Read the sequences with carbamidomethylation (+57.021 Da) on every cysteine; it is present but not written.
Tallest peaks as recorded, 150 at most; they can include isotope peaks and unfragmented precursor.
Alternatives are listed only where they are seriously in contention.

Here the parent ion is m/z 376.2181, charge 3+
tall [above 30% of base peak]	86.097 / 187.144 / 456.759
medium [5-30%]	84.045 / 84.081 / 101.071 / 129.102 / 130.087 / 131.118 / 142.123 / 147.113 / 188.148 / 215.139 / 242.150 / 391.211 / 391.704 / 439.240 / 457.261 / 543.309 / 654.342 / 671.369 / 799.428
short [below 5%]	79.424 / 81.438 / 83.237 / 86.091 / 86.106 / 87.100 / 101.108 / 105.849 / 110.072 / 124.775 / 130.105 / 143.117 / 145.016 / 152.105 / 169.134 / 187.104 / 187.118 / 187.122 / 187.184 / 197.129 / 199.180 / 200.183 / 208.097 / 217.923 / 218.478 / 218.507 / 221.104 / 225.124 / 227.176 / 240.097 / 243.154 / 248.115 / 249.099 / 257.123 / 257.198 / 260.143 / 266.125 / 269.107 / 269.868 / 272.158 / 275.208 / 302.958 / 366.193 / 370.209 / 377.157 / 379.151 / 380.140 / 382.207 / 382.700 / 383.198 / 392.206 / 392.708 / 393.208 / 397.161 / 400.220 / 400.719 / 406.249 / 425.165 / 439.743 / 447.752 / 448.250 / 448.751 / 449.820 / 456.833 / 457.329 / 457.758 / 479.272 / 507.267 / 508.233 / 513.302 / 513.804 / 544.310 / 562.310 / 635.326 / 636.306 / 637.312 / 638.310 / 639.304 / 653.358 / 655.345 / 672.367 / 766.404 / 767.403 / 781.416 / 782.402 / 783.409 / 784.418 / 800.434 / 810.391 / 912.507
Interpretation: TILQQHMKK
Chance of being right: 0.99
Modified residues: none
Molecular formula: C49H87N15O13S
Error: -0.3 ppm
Matched intensity: 78%
Bond coverage: 8 of 8
From protein: Histone acetyltransferase KAT6A (KAT6A, Q92794)
Position in protein: 551-559
Taxon: Homo sapiens
Order taken from the database: none
Peak labels: immonium Q-NH3 at 84.05, immonium K-NH3 at 84.08, immonium L/I at 86.10, immonium L/I isotope at 87.10, immonium Q at 101.07, immonium K at 101.11, immonium H at 110.07, y1-H2O at 129.10, y1-NH3 at 130.09, y1-H2O isotope at 130.11, y1 at 147.11, a2 at 187.14, a2 isotope at 188.15, b2-H2O at 197.13, int. IL-CO at 199.18, int. IL-CO isotope at 200.18, b2 at 215.14, int. IL at 227.18, int. LQ at 242.15, int. LQ isotope at 243.15, int. QQ at 257.12, y2-H2O at 257.20, int. MK at 260.14, int. QH at 266.13, int. HM at 269.11, y4++ at 272.16, y2 at 275.21, int. LQQ at 370.21, y6-NH3++ at 391.70, y6-NH3++ isotope at 392.21, y6-NH3++ 2nd isotope at 392.71, y6-NH3++ 3rd isotope at 393.21, y6++ at 400.22, y6++ isotope at 400.72, y3 at 406.25, y7++ at 456.76, y7++ isotope at 457.26, y7++ 2nd isotope at 457.76, int. LQQH at 507.27, y8++ at 513.30, y8++ isotope at 513.80, y4 at 543.31, y4 isotope at 544.31, y5-NH3 at 654.34, y5-NH3 isotope at 655.35, y5 at 671.37, y5 isotope at 672.37, y6-NH3 at 782.40, y6-NH3 isotope at 783.41, y6 at 799.43, y6 isotope at 800.43, y7 at 912.51

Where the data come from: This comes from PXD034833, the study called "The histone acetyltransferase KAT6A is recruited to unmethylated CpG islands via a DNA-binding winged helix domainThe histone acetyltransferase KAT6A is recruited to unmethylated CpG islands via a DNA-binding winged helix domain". Organism: Homo sapiens. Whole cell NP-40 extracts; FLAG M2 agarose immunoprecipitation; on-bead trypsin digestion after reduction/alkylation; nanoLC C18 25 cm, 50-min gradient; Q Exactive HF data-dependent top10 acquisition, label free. Experimental condition: strain: HEK293; material: cells; extract: FLAG immunoprecipitation. For digestion, trypsin was used. The mass spectrometer used was Q Exactive HF, with HCD as the fragmentation method.